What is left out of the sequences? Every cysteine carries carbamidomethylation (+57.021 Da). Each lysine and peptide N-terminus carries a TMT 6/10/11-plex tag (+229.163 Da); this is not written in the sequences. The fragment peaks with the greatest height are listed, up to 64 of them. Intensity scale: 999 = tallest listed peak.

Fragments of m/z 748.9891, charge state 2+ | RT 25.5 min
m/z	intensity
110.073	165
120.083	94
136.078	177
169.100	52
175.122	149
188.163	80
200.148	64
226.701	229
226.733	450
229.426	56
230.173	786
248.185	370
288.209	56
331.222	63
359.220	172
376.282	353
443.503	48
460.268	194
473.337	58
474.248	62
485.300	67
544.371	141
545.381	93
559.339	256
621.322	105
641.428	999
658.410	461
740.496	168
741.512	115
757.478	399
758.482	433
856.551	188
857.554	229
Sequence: ETVVVVPPAK
Confidence: 0.99
Molecular formula: C64[13C]8H123N13[15N]2O18
Precursor error: +17.1 ppm
Explained intensity: 61%
Observed mass: 1495.964 Da
Order not fixed by the main ion series: P8-A9
Peak labels: y1 = 376.282; y3 = 544.371; y4 = 641.428; y5 = 740.496; b1 = 359.220; b2 = 460.268; b3 = 559.339; b4 = 658.410; b5 = 757.478; b6 = 856.551; a1 = 331.222; int PA = 169.100; intact tag = 230.173; y3 13C = 545.381; y5 13C = 741.512

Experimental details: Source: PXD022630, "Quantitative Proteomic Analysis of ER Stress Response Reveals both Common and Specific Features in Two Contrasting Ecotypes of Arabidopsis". The sample analysed here came from Arabidopsis thaliana. Recorded for this sample: material: whole seedlings. The proteins underwent trypsin digestion. Data were collected with HCD fragmentation on Q Exactive.